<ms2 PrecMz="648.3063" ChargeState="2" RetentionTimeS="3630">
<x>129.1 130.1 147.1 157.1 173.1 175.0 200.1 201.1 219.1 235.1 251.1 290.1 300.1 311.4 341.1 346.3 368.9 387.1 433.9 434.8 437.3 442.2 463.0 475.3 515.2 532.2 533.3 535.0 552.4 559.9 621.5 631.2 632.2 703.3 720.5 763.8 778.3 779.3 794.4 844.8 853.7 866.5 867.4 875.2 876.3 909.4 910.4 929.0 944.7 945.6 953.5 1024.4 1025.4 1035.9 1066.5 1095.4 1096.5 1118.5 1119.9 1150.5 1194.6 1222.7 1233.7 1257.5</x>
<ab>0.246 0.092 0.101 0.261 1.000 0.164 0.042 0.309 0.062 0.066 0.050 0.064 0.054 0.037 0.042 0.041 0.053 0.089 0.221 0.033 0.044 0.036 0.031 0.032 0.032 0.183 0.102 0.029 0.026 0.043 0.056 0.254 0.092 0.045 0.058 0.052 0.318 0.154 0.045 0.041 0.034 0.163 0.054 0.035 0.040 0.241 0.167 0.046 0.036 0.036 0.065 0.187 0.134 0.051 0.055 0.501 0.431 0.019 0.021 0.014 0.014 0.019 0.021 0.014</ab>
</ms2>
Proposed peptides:
* SIADMFVNQDR (99%)
Mods: none
Molecular formula: C54H86N16O19S
Calculated mass: 1294.5976 Da
Precursor error: +0.4 ppm
Explained intensity: 65%
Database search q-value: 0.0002
Observed mass: 1294.598 Da
Assignments:
- 173.1: a2
- 1095.4: y9
- 1096.5: y9 iso1
- 778.3: y6
- 201.1: b2
- 157.1: y1-H2O
- 631.2: y5
- 909.4: y7
- 1024.4: y8
- 532.2: y4
- 910.4: y7 iso1
- 175.0: y1
- 779.3: y6 iso1
- 1025.4: y8 iso1
- 632.2: y5 iso1
- 387.1: b4
- 290.1: y2
- 515.2: y4-NH3

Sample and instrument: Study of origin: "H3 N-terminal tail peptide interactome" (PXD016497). The specimen is from Xenopus laevis. Sample details: material: egg extract; extract: biotinylated H3.3 N-terminal tail peptide pull-down, streptavidin beads. Digestion protease: trypsin. Instrument and fragmentation method: Orbitrap Fusion, HCD. MS2 resolution: low (0.5 m/z tolerance).